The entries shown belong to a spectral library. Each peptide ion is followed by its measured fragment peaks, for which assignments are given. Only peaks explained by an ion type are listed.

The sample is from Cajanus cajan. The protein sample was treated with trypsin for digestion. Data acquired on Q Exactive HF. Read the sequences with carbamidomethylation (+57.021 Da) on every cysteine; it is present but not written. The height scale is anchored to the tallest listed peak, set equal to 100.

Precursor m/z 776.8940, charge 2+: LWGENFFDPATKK
130.087 : 5 y1-NH3
141.102 : 53 int(PA-CO)
147.113 : 6 y1
159.076 : 3 int(GE-CO)
159.092 : 19 immonium W
169.097 : 4 int(PA)
187.071 : 4 int(GE)
212.139 : 3 int(TK-H2O)
230.150 : 13 int(TK)
234.123 : 2 int(NF-CO)
244.108 : 3 int(WG)
262.119 : 2 int(NF)
270.144 : 7 int(PAT)
272.175 : 30 a2
275.208 : 8 y2
300.170 : 17 b2
301.114 : 5 int(GEN)
357.192 : 5 b3
373.150 : 6 int(WGE)
376.255 : 9 y3
385.172 : 2 int(DPAT)
398.240 : 13 int(PATK)
447.290 : 2 y4
448.183 : 4 int(GENF)
526.334 : 9 y5-H2O
544.345 : 100 y5
583.252 : 5 b5-NH3
627.311 : 2 y11^2
642.344 : 3 y6-NH3
659.372 : 11 y6
711.839 : 4 y12-NH3^2
720.351 : 4 y12^2
806.442 : 19 y7
953.508 : 11 y8
1050.521 : 4 y9-NH3
1067.553 : 17 y9
1196.591 : 5 y10
1235.606 : 3 y11-H2O
1236.590 : 5 y11-NH3
1253.615 : 48 y11
Probability correct: 0.99

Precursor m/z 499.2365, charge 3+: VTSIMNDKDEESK
130.086 : 14 y1-NH3
147.113 : 12 y1
161.092 : 8 int(TS-CO)
171.077 : 4 int(TS-H2O)
173.129 : 100 a2
183.113 : 10 b2-H2O
189.087 : 7 int(TS)
201.123 : 29 b2
216.134 : 7 y2-H2O
234.145 : 36 y2
244.129 : 4 int(DK)
246.091 : 5 int(MN)
284.160 : 13 int(TSI-H2O)
302.171 : 5 int(TSI)
345.177 : 7 y3-H2O
361.117 : 6 int(MND)
363.186 : 5 y3
473.198 : 4 int(NDKD)
474.217 : 5 y4-H2O
482.715 : 7 y8^2
492.230 : 14 y4
502.215 : 3 int(KDEE)
548.235 : 24 y9^2
589.248 : 5 y5-H2O
604.776 : 7 y10^2
607.257 : 19 y5
648.292 : 12 y11^2
698.817 : 8 y12^2
735.352 : 24 y6
832.369 : 4 y7-H2O
850.378 : 21 y7
946.410 : 6 y8-H2O
947.399 : 12 y8-NH3
964.422 : 40 y8
1077.450 : 8 y9-H2O
1078.439 : 10 y9-NH3
1095.462 : 49 y9
1208.546 : 4 y10
Probability correct: 0.99

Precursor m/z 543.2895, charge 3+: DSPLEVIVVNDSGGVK
130.086 : 7 y1-NH3
147.113 : 12 y1
171.149 : 9 int(VV-CO)
175.071 : 30 a2
183.149 : 27 int(PL-CO)
185.165 : 7 int(VI-CO)
199.144 : 5 int(VV)
202.082 : 5 int(SGG)
203.066 : 11 b2
211.144 : 24 int(PL)
213.159 : 6 int(VI)
229.118 : 6 int(EV)
230.077 : 6 int(ND)
243.134 : 7 int(LE)
246.181 : 6 y2
282.108 : 12 b3-H2O
303.203 : 9 y3
317.109 : 9 int(NDS)
340.186 : 63 int(PLE)
342.203 : 8 int(LEV)
360.224 : 18 y4
395.192 : 7 b4-H2O
413.203 : 8 b4
416.177 : 4 int(VNDS)
427.218 : 5 int(SPLE)
439.255 : 53 int(PLEV)
447.256 : 50 y5
524.233 : 19 b5-H2O
552.339 : 25 int(PLEVI)
562.283 : 32 y6
623.304 : 19 b6-H2O
641.314 : 34 b6
651.407 : 9 int(PLEVIV)
659.299 : 19 y7-NH3
676.326 : 100 y7
736.386 : 5 b7-H2O
754.397 : 10 b7
758.368 : 7 y8-NH3
775.394 : 77 y8
874.463 : 41 y9
987.545 : 12 y10
1086.614 : 5 y11
1215.661 : 5 y12
Probability correct: 0.99

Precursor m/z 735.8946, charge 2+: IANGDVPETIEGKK
157.133 : 8 a2
172.071 : 12 int(NG)
185.129 : 10 b2
186.124 : 4 int(GK)
215.140 : 2 int(TI)
287.098 : 20 int(NGD)
310.139 : 2 int(PET-H2O)
328.150 : 7 int(PET)
332.229 : 7 y3
358.133 : 6 int(ANGD)
386.167 : 2 int(NGDV)
441.234 : 2 int(PETI)
451.251 : 2 y8^2
454.194 : 2 b5-NH3
461.272 : 8 y4
471.220 : 6 b5
570.279 : 3 int(PETIE)
574.357 : 3 y5
675.403 : 10 y6
883.488 : 4 y8-H2O
901.499 : 100 y8
1000.571 : 12 y9
1115.589 : 6 y10
1172.615 : 10 y11
1286.661 : 10 y12
Probability correct: 0.99